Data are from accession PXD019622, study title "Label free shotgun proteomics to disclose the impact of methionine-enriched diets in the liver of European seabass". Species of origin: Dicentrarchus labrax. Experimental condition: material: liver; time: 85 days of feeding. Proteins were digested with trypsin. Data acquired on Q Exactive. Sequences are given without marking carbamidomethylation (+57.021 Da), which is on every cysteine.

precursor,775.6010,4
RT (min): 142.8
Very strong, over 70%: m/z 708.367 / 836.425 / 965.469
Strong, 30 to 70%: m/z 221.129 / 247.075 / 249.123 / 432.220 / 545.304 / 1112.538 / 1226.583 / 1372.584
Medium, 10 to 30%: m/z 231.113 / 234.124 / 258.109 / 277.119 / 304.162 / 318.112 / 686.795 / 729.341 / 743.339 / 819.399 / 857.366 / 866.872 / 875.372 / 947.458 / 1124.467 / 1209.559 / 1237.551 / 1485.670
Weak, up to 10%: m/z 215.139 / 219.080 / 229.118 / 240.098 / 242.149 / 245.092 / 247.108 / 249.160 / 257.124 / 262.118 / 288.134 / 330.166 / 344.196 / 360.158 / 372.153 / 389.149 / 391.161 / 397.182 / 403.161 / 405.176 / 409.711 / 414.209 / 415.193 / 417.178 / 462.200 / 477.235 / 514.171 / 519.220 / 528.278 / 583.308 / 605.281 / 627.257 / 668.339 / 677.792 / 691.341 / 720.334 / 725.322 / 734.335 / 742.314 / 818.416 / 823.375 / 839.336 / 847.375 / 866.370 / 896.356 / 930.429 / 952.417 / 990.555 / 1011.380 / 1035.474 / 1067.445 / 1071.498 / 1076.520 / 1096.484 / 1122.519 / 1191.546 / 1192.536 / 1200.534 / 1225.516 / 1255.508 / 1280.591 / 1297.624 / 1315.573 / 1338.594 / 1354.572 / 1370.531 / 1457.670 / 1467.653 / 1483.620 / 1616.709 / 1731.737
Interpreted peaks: 215.139 -> int. TL, 219.080 -> int. MD-CO, 221.129 -> a2+, 229.118 -> int. LD, 231.113 -> b2-H2O+, 234.124 -> int. NF-CO, 240.098 -> int. EQ-H2O, 242.149 -> int. LQ, 247.075 -> int. MD, 249.123 -> b2+, 257.124 -> int. AAN, 258.109 -> int. EQ, 262.118 -> int. NF, 277.119 -> int. FE, 304.162 -> y2+, 318.112 -> int. MDA, 330.166 -> int. TLD, 344.196 -> b3-H2O+, 360.158 -> int. IMD, 372.153 -> int. DAAN, 389.149 -> int. LDC, 391.161 -> int. NFE, 405.176 -> int. FEQ, 409.711 -> y6-H2O++, 414.209 -> y3-H2O+, 415.193 -> y3-NH3+, 417.178 -> int. DGIM, 432.220 -> y3+, 462.200 -> int. ANFE, 477.235 -> b4+, 514.171 -> int. DCTH, 519.220 -> int. NFEQ, 528.278 -> y4-NH3+, 545.304 -> y4+, 605.281 -> y9-NH3++, 677.792 -> b12-H2O++, 686.795 -> b12++, 691.341 -> y5-NH3+, 708.367 -> y5+, 734.335 -> b13-H2O++, 743.339 -> b13++, 818.416 -> y6-H2O+, 819.399 -> y6-NH3+, 836.425 -> y6+, 847.375 -> a7+, 857.366 -> b7-H2O+, 866.370 -> b15++, 866.872 -> b15++ 13C, 875.372 -> b7+, 947.458 -> y7-H2O+, 965.469 -> y7+, 1071.498 -> b9+, 1112.538 -> y8+, 1200.534 -> b10+, 1209.559 -> y9-NH3+, 1226.583 -> y9+, 1280.591 -> y10-NH3+, 1297.624 -> y10+, 1315.573 -> b11+, 1354.572 -> b12-H2O+, 1372.584 -> b12+, 1457.670 -> a13+, 1467.653 -> b13-H2O+, 1485.670 -> b13+, 1616.709 -> b14+, 1731.737 -> b15+
Call: FTLDCTHPVEDGIMDAANFEQYLQER - 0.99
PTMs: only the fixed ones
Monoisotopic mass: 3098.3750 Da
Error: -0.0 ppm
Share of listed intensity explained: 83%
Cleavages seen: 19 of 25
Protein's organism: Dicentrarchus labrax
Observed mass: 3098.375 Da
Residues the ladder does not order: F1-T2, L3-D4, C5-H7, P8-V9, E25-R26